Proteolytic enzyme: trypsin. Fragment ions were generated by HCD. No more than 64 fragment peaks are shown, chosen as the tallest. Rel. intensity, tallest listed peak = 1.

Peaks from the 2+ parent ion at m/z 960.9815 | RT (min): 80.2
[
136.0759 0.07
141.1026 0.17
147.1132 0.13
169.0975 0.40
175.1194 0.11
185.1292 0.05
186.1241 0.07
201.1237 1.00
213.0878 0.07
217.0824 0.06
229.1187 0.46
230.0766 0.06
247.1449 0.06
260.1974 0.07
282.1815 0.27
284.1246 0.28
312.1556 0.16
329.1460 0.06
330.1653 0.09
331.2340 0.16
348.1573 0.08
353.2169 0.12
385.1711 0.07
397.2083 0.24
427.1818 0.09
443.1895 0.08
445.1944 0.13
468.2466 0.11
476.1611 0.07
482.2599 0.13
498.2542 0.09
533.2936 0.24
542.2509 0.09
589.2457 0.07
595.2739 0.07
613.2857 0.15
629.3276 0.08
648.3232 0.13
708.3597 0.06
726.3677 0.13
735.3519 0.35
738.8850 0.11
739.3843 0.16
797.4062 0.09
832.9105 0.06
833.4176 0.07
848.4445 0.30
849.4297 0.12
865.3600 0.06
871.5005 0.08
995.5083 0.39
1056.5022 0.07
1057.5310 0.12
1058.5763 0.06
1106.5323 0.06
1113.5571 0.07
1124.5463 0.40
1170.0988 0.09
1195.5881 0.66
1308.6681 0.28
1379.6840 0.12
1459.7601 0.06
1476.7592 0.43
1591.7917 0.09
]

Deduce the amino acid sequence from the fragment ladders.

The precursor at m/z 960.9815 with charge 2+ has a neutral mass of 1919.948 Da.

The y series is read from the C-terminus and starts from water plus a proton (19.018):
y1 147.1132: +128.0954 = K
y2 260.1974: +113.0842 = L/I
y3 331.2340: +71.0366 = A
y5 533.2936: +202.0596 = a gap consistent with A + M, or D + S
y6 648.3232: +115.0296 = D
y7 735.3519: +87.0287 = S
y8 848.4445: +113.0926 = L/I
y9 995.5083: +147.0638 = F
y10 1124.5463: +129.0380 = E
y11 1195.5881: +71.0418 = A
y12 1308.6681: +113.0800 = L/I
y14 1476.7592: +168.0911 = a gap consistent with A + P
y15 1591.7917: +115.0325 = D
Between the last y ion and the whole peptide (MH+): 329.16 = an unread stretch

b series (read from the N-terminus; start 1.007, a proton):
b2 229.1187: +228.1114 = a gap consistent with D + L/I, or E + V, or M + P
b3 330.1653: +101.0466 = T
b4 445.1944: +115.0291 = D
b5 542.2509: +97.0565 = P
b6 613.2857: +71.0348 = A
b7 726.3677: +113.0820 = L/I
b8 797.4062: +71.0385 = A

Together the steps give [228.1114 Da]TDPALAEFLSD[202.0596 Da]ALK, with each open stretch written as its mass. Read L as L or I.

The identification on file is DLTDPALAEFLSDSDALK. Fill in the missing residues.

228.1114 = DL (calculated 228.111)
202.0596 = SD (calculated 202.059)
Whole peptide: calculated 1919.936 Da, measured 1919.948.

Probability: 99%
Fragment assignments:
201.12 a_2
1195.59 y_11
229.12 b_2
1476.76 y_14
1124.55 y_10
169.10 int(PA)
995.51 y_9
735.35 y_7
848.44 y_8
1308.67 y_12
284.12 int(DPA)
282.18 int(PAL)
397.21 int(DPAL)
533.29 y_5
141.10 int(PA-CO)
312.16 b_3-H2O
739.38 y_14^2+ iso1
331.23 y_3
613.29 b_6
482.26 int(PALAE)
147.11 y_1
648.32 y_6
726.37 b_7
445.19 b_4
353.22 int(PALA)
738.89 y_14^2+
330.17 b_3
1591.79 y_15
427.18 b_4-H2O
542.25 b_5
797.41 b_8
498.25 y_9^2+
629.33 int(PALAEF)
348.16 int(AEF)
260.20 y_2
385.17 int(TDPA)
595.27 b_6-H2O
213.09 int(DP)
1106.53 y_10-H2O
217.08 int(TD)
708.36 b_7-H2O
185.13 int(AL)